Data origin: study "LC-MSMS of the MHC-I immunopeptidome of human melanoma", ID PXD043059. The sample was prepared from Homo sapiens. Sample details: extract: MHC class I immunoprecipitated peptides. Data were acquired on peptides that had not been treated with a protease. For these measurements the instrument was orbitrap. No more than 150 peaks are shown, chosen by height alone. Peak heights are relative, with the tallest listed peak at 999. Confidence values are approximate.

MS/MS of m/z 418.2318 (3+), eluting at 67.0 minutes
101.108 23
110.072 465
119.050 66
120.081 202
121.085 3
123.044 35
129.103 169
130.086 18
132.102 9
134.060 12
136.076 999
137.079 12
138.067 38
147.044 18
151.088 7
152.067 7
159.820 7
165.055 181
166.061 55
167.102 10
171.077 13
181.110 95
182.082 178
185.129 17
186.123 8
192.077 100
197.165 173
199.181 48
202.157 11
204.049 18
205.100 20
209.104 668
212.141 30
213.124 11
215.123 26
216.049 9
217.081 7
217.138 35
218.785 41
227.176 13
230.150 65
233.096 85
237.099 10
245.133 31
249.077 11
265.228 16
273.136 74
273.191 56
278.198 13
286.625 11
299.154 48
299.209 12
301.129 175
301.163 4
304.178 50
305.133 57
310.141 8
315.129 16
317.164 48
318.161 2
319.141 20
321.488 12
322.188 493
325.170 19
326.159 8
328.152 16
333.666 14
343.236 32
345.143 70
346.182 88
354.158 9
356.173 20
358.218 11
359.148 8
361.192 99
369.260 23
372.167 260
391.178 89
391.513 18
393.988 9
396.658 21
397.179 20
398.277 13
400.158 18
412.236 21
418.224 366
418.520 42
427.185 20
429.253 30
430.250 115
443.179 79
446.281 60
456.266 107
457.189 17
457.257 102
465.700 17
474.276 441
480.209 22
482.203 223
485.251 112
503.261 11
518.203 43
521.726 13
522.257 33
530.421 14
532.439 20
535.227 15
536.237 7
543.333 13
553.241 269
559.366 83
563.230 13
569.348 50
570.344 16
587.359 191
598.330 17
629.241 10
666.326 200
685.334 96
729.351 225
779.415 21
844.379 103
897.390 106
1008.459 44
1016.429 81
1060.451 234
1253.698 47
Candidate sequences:
1. KTMLLIAHYY (99%)
Formula: C60H93N13O14S
Monoisotopic mass: 1251.6686 Da
Intensity explained: 47%
Bond coverage: 8 of 9
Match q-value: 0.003
Measured neutral mass: 1251.674 Da
Order not shown by the fragments: K1-T2
Explained peaks:
- 182.08: y1
- 345.14: y2
- 482.20: y3
- 553.24: y4
- 666.33: y5
- 333.67: y5^2
- 779.42: y6
- 230.15: b2
- 361.19: b3
- 474.28: b4
- 587.36: b5
- 535.23: y4-H2O
- 212.14: b2-H2O
- 213.12: b2-NH3
- 456.27: b4-H2O
- 569.35: b5-H2O
- 101.11: a1
- 202.16: a2
- 446.28: a4
- 559.37: a5
- 322.19: IAH internal
- 346.18: TML internal
- 358.22: MLL internal
- 372.17: AHY internal
- 485.25: IAHY internal
- 110.07: imm H
- 136.08: imm Y
- 137.08: imm Y 13C